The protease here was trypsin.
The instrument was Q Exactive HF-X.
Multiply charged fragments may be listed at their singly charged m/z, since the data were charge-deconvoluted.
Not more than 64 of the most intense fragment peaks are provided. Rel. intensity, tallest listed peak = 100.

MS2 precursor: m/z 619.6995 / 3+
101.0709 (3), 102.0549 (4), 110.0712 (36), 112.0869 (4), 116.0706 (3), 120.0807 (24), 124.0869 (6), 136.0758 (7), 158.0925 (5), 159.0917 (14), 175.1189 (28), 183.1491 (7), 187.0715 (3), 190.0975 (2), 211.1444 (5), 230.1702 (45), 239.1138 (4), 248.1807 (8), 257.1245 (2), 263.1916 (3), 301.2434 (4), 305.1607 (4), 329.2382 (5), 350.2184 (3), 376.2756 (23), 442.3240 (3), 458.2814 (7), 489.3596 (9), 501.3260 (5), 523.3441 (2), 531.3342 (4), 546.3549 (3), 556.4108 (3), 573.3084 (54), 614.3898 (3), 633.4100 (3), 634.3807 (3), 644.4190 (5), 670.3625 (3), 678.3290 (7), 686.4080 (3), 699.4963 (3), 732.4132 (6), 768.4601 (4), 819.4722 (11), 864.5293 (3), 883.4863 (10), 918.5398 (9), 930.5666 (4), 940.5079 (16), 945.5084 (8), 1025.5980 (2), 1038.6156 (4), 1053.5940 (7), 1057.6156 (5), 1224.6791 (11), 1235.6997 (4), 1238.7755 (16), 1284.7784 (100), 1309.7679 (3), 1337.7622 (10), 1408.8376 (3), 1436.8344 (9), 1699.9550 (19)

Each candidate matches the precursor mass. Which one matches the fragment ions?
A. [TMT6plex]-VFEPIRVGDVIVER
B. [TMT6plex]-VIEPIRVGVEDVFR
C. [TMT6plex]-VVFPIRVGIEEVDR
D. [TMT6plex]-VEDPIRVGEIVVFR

D: [TMT6plex]-VEDPIRVGEIVVFR.

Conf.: secure
What each peak is:
imm E 102.05
imm R-NH3 112.09
imm F 120.08
y1-NH3 158.09
y1 175.12
PI-CO internal 183.15
GE internal 187.07
PI internal 211.14
cleaved tag 230.17
a1 301.24
y2-NH3 305.16
b1 329.24
b2 458.28
b3 573.31
y5 633.41
y11-NH3++ 634.38
b4 670.36
b12++ 768.46
y7 819.47
y8 918.54
b7 1038.62
y9-NH3 1057.62
b9 1224.68
y11 1284.78
a10 1309.77
b10 1337.76
a11 1408.84
b11 1436.83